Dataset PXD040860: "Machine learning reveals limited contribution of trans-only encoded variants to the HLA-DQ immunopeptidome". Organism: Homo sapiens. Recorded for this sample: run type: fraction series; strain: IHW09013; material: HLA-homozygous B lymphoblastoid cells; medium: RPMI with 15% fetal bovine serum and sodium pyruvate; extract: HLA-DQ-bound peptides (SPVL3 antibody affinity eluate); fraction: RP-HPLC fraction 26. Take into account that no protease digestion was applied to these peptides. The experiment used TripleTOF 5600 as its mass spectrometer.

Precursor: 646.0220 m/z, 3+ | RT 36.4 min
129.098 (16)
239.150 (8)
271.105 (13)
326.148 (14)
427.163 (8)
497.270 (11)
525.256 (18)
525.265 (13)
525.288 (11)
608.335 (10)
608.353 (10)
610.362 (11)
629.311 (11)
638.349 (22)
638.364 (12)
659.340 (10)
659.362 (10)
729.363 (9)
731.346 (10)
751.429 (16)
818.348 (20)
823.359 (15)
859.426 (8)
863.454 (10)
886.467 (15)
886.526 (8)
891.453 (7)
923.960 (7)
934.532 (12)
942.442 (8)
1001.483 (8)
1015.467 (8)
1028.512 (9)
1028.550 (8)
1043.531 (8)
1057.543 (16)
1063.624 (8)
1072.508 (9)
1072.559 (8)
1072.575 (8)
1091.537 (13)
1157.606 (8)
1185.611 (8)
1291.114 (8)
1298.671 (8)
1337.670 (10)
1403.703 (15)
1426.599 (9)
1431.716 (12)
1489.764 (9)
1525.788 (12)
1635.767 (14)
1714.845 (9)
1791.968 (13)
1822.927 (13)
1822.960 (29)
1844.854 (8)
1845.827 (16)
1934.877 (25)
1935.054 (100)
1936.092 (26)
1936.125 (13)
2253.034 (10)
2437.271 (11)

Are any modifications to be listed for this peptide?
No, there is none to report.

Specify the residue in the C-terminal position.
Residue: histidine (H).

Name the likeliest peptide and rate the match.
IPGAGEIIIADNIIKFDH (confident, 99%)

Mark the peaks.
y17 at 1822.960; b7 at 638.349; b8 at 751.429; y7 at 886.467; y2 at 271.105; b6 at 525.265; a6 at 497.270; y5 at 659.362; y16++ at 863.454; y11 at 1298.671; y9 at 1072.559; y10 at 1185.611; y8 at 1001.483

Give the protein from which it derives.
ATP-binding cassette sub-family D member 3 (ABCD3, P28288), residues 427 to 444.

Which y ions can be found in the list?
y2, y5, y7, y8, y9, y10, y11, y16 and y17.